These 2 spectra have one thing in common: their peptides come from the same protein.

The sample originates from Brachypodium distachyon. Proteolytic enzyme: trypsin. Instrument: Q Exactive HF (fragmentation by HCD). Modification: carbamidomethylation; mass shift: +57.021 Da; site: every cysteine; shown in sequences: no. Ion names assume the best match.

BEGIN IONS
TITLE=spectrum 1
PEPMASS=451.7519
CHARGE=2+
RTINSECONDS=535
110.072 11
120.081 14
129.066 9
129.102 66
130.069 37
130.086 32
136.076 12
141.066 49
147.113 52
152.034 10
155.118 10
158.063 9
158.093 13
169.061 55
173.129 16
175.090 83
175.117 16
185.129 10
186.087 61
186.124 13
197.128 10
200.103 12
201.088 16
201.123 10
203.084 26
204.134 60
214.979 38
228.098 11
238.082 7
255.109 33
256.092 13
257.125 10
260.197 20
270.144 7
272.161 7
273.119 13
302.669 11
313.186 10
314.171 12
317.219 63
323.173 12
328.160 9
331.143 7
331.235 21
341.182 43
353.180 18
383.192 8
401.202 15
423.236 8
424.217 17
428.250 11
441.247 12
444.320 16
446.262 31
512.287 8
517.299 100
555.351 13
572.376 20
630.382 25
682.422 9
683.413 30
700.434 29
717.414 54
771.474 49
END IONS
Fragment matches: y1 +K at 147.113, y2 +G at 204.134, y3 +L at 317.219, y4 +Q[Deamidated] at 446.262, y5 +A at 517.299, y6 +L at 630.382, y7 +S at 717.414, b2 +AN at 186.087, b3 +S at 273.119, y1-H2O at 129.102, y1-NH3 at 130.086, y2-H2O at 186.124, y4-H2O at 428.250, b2-NH3 at 169.061, b3-H2O at 255.109, b3-NH3 at 256.092, a2 at 158.093, int(SLA) at 272.161, int(LAQ[Deamidated]) at 314.171, int(SLAQ[Deamidated]) at 401.202
Likeliest peptide: ANSLAQ[Deamidated]LGK, probability 0.99

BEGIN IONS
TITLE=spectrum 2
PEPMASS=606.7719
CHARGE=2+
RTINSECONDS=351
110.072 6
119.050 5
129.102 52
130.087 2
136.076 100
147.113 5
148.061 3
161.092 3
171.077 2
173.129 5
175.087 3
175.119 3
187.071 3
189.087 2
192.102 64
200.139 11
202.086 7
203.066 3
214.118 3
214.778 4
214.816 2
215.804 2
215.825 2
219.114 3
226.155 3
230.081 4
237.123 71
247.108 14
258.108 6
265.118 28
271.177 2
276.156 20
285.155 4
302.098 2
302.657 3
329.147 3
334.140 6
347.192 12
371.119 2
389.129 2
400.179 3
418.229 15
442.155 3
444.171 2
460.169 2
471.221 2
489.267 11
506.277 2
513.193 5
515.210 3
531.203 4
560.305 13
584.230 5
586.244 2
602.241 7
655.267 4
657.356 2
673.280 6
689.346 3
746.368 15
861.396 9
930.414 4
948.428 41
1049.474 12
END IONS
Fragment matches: y1 +E at 148.061, y2 +K at 276.156, y3 +A at 347.192, y4 +A at 418.229, y5 +A at 489.267, y6 +A at 560.305, y7 +E at 689.346, y8 +G at 746.368, y9 +D at 861.396, y10 +S at 948.428, y11 +T at 1049.474, b2 +YT at 265.118, y10-H2O at 930.414, b2-H2O at 247.108, b3-H2O at 334.140, a2 at 237.123, int(TS-CO) at 161.092, int(TS-H2O) at 171.077, int(GE) at 187.071, int(TS) at 189.087, int(AK) at 200.139, int(SD) at 203.066, int(AAA) at 214.118, int(GEA) at 258.108, int(AAK) at 271.177, int(AAAA) at 285.155, int(DGE) at 302.098, int(GEAA) at 329.147, int(SDGE) at 389.129, imm Y at 136.076
Likeliest peptide: YTSDGEAAAAKE, probability 0.99

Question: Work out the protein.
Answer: Fructose-bisphosphate aldolase (LOC100836194, I1IN47).

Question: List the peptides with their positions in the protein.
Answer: ANSLAQLGK (359-367), YTSDGEAAAAKE (368-379).

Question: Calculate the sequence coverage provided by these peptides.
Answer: Covered residues: 21/388 (5%).